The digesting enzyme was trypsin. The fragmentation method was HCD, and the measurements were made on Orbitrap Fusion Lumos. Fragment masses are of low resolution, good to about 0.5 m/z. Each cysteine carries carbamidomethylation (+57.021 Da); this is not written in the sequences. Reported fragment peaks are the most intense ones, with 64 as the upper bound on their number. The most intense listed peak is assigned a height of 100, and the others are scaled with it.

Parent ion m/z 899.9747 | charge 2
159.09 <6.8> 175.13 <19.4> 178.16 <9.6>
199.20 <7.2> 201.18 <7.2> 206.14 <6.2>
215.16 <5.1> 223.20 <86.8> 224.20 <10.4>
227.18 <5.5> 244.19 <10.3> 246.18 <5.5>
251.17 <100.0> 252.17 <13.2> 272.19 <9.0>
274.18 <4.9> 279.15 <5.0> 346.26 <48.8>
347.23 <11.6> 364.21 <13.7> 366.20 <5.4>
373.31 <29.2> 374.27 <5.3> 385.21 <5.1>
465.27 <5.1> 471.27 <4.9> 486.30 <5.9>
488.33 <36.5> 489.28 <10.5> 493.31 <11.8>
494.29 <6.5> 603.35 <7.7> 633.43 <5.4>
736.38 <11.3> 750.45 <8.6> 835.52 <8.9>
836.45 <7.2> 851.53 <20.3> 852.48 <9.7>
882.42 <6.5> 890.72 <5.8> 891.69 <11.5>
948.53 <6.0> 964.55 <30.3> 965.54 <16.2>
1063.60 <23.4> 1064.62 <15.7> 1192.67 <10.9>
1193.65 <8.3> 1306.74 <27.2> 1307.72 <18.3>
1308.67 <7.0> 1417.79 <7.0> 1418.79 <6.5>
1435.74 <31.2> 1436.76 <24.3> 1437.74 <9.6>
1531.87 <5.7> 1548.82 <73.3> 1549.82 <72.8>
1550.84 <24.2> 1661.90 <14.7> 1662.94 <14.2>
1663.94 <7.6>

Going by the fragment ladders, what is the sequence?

The neutral mass is 1797.935 Da for the 2+ precursor at m/z 899.9747.

y ladder (C-terminus first), start = water + proton (19.018):
y1 175.13: +156.11 = R
y2 274.18: +99.05 = V
y3 373.31: +99.13 = V
y4 488.33: +115.02 = D
y5 603.35: +115.02 = D
y6 750.45: +147.10 = F
y7 851.53: +101.08 = T
y8 964.55: +113.02 = L/I
y9 1063.60: +99.05 = V
y10 1192.67: +129.07 = E
y11 1306.74: +114.07 = N
y12 1435.74: +129.00 = E
y13 1548.82: +113.08 = L/I
y14 1661.90: +113.08 = L/I
Beyond the last y ion, up to the whole peptide (MH+): 137.04 = H

Start at 1.007 (a proton) and follow the b series from the N-terminus:
b2 251.17: +250.16 = a gap that fits H + L/I, or S + Y (order open)
b3 364.21: +113.04 = L/I
b4 493.31: +129.10 = E
b6 736.38: +243.07 = a gap that fits D + K/Q, or E + N, or G + W, or R + S (order open)
b7 835.52: +99.14 = V
b8 948.53: +113.01 = L/I

The assignment is HLLENEVLTFDDVVR, and calculation gives its mass as 1797.926 Da. The masses do not tell L from I, so that choice is not read from the ladders.

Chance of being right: 99%
Labelled peaks:
175.13 → y1
274.18 → y2
373.31 → y3
488.33 → y4
603.35 → y5
750.45 → y6
851.53 → y7
964.55 → y8
1063.60 → y9
1192.67 → y10
1306.74 → y11
1435.74 → y12
1548.82 → y13
1661.90 → y14
251.17 → b2
364.21 → b3
493.31 → b4
736.38 → b6
835.52 → b7
948.53 → b8
471.27 → y4-NH3
1417.79 → y12-H2O
1531.87 → y13-NH3
346.26 → b3-H2O
223.20 → a2
465.27 → a4
374.27 → y3+i
489.28 → y4+i
852.48 → y7+i
965.54 → y8+i
1064.62 → y9+i
1193.65 → y10+i
1307.72 → y11+i
1436.76 → y12+i
1549.82 → y13+i
1662.94 → y14+i